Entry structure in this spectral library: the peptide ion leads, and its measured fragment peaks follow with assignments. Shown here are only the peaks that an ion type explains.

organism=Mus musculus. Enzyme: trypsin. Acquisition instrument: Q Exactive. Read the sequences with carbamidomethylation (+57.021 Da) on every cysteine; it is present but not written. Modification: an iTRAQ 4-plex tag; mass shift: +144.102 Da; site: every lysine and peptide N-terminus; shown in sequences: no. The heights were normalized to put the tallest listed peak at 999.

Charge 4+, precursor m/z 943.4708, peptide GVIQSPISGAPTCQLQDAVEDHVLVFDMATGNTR
110.071 : 275 = imm H
120.081 : 164 = imm F
145.109 : 243 = tag ion
171.113 : 131 = AV internal
175.119 : 234 = y1+
199.107 : 126 = PT internal
202.131 : 86 = b1+
273.203 : 111 = a2+
280.165 : 254 = SPI-H2O internal
289.096 : 172 = CQ internal
298.177 : 123 = SPI internal
301.199 : 561 = b2+
315.131 : 119 = QDA internal
386.286 : 97 = a3+
414.283 : 515 = b3+
447.231 : 125 = y4+
487.195 : 135 = PTCQ internal
542.342 : 586 = b4+
548.277 : 112 = y5+
600.281 : 111 = PTCQL internal
601.380 : 135 = a5+
611.362 : 669 = b5-H2O+
629.373 : 999 = b5+
750.357 : 373 = y7+
839.513 : 92 = b7+
865.379 : 217 = y8+
965.550 : 101 = b9-H2O+
983.566 : 110 = b9+
1012.447 : 390 = y9+
1054.602 : 171 = b10+
1111.526 : 218 = y10+
1224.609 : 357 = y11+
1323.671 : 144 = y12+
1460.741 : 184 = y13+
Assignment confidence: almost certain, 99%